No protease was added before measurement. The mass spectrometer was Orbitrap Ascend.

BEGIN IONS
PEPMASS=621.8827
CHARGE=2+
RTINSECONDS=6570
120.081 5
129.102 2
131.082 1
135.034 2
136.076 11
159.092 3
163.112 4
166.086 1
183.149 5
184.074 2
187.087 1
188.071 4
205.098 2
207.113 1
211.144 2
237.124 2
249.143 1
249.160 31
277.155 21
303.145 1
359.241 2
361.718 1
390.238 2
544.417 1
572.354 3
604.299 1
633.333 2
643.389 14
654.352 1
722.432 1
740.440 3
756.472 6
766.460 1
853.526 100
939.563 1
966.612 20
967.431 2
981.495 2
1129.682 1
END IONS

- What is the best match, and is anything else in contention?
  IYLPIANVARI, secure

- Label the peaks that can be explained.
  imm Y (136.076); LP-CO internal (183.149); LP internal (211.144); a2 (249.160); b2 (277.155); y3 (359.241); b3 (390.238); y5 (572.354); y6 (643.389); y7 (756.472); y8 (853.526); y9 (966.612); y10 (1129.682)

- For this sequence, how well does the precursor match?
  m/z (calc) = 621.8821; error = +1.0 ppm.